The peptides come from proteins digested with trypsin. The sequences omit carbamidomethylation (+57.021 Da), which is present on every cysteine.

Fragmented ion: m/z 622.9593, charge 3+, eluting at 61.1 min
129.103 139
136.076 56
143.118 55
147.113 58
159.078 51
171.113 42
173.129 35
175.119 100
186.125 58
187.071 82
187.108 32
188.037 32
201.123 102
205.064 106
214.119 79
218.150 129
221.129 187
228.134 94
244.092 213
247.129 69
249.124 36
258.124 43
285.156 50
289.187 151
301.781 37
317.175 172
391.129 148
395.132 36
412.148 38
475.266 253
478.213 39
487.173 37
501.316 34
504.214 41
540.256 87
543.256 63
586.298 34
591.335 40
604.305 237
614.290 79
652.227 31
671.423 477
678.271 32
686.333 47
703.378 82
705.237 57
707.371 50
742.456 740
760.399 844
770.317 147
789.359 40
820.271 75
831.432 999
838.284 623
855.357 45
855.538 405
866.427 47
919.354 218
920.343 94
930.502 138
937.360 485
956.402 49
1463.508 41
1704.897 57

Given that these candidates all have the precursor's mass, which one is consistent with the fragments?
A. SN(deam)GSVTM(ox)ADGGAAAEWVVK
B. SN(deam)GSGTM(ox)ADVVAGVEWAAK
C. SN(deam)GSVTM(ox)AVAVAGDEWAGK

B, that is, SN(deam)GSGTM(ox)ADVVAGVEWAAK. Matched b and y ion counts: 4 for A, 12 for B and 1 for C.

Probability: 0.95
Fragment ions:
- y1, 147.113
- y2, 218.150
- y3, 289.187
- y4, 475.266
- y5, 604.305
- y6, 703.378
- y7, 760.399
- y8, 831.432
- y9, 930.502
- b7, 652.227
- b9, 838.284
- b10, 937.360
- y1-18, 129.103
- y2-17, 201.123
- y5-18, 586.298
- b6-18, 487.173
- b8-18, 705.237
- b9-18, 820.271
- b10-18, 919.354
- b10-17, 920.343
- internal-VA-28, 143.118
- internal-GT, 159.078
- internal-VA, 171.113
- internal-AD, 187.071
- internal-VAG, 228.134
- internal-WA, 258.124